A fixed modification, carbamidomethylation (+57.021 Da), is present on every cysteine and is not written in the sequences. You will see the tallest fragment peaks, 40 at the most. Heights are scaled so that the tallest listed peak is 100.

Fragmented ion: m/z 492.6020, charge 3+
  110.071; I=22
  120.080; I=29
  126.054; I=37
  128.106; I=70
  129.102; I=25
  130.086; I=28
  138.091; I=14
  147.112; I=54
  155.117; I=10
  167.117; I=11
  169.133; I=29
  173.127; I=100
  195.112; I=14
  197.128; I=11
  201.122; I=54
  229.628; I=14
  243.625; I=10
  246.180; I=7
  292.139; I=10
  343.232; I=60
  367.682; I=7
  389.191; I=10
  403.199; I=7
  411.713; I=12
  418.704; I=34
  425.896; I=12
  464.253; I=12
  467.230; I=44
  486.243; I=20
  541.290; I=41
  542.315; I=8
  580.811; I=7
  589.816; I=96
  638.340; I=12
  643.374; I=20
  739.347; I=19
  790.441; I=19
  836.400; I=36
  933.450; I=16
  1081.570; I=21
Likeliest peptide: VTPPPGHFTAQPVK
Certainty: 99%
PTMs: none
Elemental formula: C69H106N18O18
Monoisotopic mass: 1474.7932 Da
Error: -6.1 ppm
Backbone bonds with an ion: 9 of 13
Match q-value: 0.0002
From protein: Sulfurtransferase (NITMOv2_3597, A0A0K2GGM9)
Protein positions: 132-145
Peaks accounted for: y(1) (147.112), y(2) (246.180), y(3) (343.232), y(6) (643.374), y(7) (790.441), y(8)^2+ (464.253), y(10) (1081.570), y(10)^2+ (541.290), y(11)^2+ (589.816), y(12)^2+ (638.340), y(12)^3+ (425.896), b(2) (201.122), y(1)-18 (129.102), y(1)-17 (130.086), y(11)-18^2+ (580.811), a(2) (173.127), internal-PP-28 (167.117), internal-PV-28 (169.133), internal-PP (195.112), internal-PV (197.128), internal-PGH (292.139), internal-PPGH (389.191), internal-PPPGH (486.243), imm. H (110.071), imm. F (120.080)

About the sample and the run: The sample is from Nitrospira moscoviensis. Sample details: run type: fraction series; strain: M-1; genome: NZ_CP011801.1; material: cells; medium: NOB mineral salts medium with nitrite; setting: membrane bioreactor, steady state; extract: soluble protein fraction, high pH reversed-phase fractionated; fraction: high pH fraction 5. Enzymatic digestion was performed using trypsin. Spectra were acquired on Q Exactive.